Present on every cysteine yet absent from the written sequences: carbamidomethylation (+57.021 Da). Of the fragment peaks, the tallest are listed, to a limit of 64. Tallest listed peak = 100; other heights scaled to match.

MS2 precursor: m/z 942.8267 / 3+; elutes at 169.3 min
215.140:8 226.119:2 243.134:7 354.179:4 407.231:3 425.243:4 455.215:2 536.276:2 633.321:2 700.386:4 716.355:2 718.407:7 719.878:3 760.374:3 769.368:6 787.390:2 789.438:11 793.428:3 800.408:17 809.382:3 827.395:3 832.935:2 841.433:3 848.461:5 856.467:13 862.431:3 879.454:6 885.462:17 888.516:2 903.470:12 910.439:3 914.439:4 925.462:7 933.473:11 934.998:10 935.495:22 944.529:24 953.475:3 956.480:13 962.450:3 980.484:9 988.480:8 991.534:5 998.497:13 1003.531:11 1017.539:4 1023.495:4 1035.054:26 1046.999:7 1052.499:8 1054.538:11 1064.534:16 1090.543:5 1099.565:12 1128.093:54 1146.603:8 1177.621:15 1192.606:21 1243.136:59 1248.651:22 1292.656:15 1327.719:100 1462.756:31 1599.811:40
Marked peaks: 718.41 [y(7)+], 789.44 [y(8)+ +A], 888.52 [y(9)+ +V], 1017.54 [y(10)+ +E], 1146.60 [y(11)+ +E], 1462.76 [y(14)+ +GMK], 1599.81 [y(15)+ +H], 800.41 [y(15)++], 885.46 [y(17)++ +AV], 935.00 [y(18)++ +V], 991.53 [y(19)++ +I], 1035.05 [y(20)++ +S], 1099.57 [y(21)++ +E], 1128.09 [y(22)++ +G], 1192.61 [y(23)++ +E], 1243.14 [y(24)++ +T], 1292.66 [y(25)++ +V], 243.13 [b(2)+ +EL], 700.39 [y(7)-H2O+], 841.43 [y(16)-NH3++], 425.24 [b(4)-H2O+], 215.14 [a(2)+], 935.50 [y(18)++ isotope]
Assignment: ELVTEGESIVAVHGMKEEVAGSSNLLK
Certainty: high, 99%
Share of listed intensity explained: 51%
Bonds covered: 16 of 26
From protein: Pyruvate kinase (BN1205_077720, A0A0F7UWM4)
Organism: Toxoplasma gondii
Order not shown by the fragments: E1-L2, A11-V12, G14-K16, G21-K27

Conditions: The study covers Homo sapiens and Toxoplasma gondii RH. The protein sample was treated with trypsin for digestion. Measurements were performed with Q Exactive HF as the instrument.